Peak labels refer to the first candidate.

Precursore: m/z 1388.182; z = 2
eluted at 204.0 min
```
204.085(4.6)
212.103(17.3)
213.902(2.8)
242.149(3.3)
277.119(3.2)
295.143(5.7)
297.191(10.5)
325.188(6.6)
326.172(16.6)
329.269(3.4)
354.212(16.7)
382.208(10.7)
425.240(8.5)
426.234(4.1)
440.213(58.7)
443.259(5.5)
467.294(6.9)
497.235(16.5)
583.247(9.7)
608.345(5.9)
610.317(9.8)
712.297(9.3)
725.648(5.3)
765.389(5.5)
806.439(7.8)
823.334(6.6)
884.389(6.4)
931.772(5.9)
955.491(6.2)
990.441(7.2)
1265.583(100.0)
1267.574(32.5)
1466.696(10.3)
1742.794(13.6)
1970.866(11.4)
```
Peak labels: y4 = 583.25, y5 = 712.30, y10 = 1265.58, b4 = 325.19, b5 = 382.21, b7 = 610.32, b9 = 806.44, y6-NH3 = 823.33, a4 = 297.19, a5 = 354.21, int. GPG = 212.10, int. LDP = 326.17, int. LDPV = 425.24, int. LPTN = 426.23, int. PGGLD = 440.21
Proposed sequence: LGPGGLDPVEVFESLPTNLQEC[+57.0215]FEK
Confidence in the match: 90%
Mods: carbamidomethylation on C22
Chemical formula: C124H191N29O41S
Calculated monoisotopic mass: 2774.3473 Da
Bond coverage: 7 of 24
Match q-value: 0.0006
Source protein: Hsp90 chaperone protein kinase-targeting subunit (G4LZY4)
Protein positions: 293-317
Measured neutral mass: 2774.349 Da
Order taken from the database: L1-G4, L6-D7, P8-V9, E10-L15, P16-Q20, C22-K25

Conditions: The origin of the sample is Schistosoma mansoni. Sample conditions: material: male head; time: adult, 45 days after mouse infection; sex: male. The proteins had been digested by trypsin.